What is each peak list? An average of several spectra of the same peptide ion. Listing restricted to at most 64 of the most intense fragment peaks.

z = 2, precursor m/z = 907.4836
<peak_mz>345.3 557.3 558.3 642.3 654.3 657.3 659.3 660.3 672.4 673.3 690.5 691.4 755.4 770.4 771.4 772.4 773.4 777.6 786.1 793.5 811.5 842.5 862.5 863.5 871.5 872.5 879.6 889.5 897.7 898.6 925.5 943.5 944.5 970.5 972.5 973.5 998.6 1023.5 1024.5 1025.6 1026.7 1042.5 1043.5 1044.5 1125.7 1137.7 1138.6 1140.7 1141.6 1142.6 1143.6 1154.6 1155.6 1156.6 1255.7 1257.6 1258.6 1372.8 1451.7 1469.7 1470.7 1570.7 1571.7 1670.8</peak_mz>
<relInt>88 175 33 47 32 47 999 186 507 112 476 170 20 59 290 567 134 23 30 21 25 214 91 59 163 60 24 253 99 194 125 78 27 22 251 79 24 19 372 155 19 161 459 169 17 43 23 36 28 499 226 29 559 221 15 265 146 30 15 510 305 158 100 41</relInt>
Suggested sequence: [+144.1021]-VTPDDVATVIPNC[+57.0215]LR
Assignment confidence: 0.99
Close rivals: none in contention
Calculated mass: 1812.9526 Da; Matched intensity: 83%; Backbone bonds with an ion: 10 of 14; From protein: Magnesium-chelatase subunit ChlI-1, chloroplastic (CHLI1, P16127); Location: 384-398; Species: Arabidopsis thaliana
Matched peaks:
| m/z | ion |
|---|---|
| 659.3 | y5 |
| 772.4 | y6 |
| 1155.6 | b10 |
| 1469.7 | y13 |
| 672.4 | b5 |
| 1142.6 | y10 |
| 1043.5 | y9 |
| 1024.5 | b9-H2O |
| 1470.7 | y13 M+1 |
| 771.4 | b6 |
| 1257.6 | y11 |
| 972.5 | y8 |
| 1143.6 | y10 M+1 |
| 1156.6 | b10 M+1 |
| 842.5 | b7 |
| 898.6 | parent-H2O++ |
| 660.3 | y5 M+1 |
| 557.3 | b4 |
| 1044.5 | y9 M+1 |
| 871.5 | y7 |
| 1042.5 | b9 |
| 1570.7 | y14 |
| 1258.6 | y11 M+1 |
| 773.4 | y6 M+1 |
| 925.5 | b8-H2O |
| 673.3 | b5 M+1 |
| 1571.7 | y14 M+1 |
| 345.3 | b2 |
| 973.5 | y8 M+1 |
| 943.5 | b8 |
| 872.5 | y7 M+1 |
| 642.3 | y5-NH3 |
| 1137.7 | b10-H2O |
| 558.3 | b4 M+1 |
| 654.3 | b5-H2O |
| 1372.8 | y12 |
| 786.1 | y14++ |
| 944.5 | b8 M+1 |
| 755.4 | y6-NH3 |
| 1125.7 | y10-NH3 |
| 1451.7 | y13-H2O |

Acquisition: The sample derives from Arabidopsis thaliana. Fragment ions were generated by CID. Expect fragment mass errors of up to 0.5 m/z.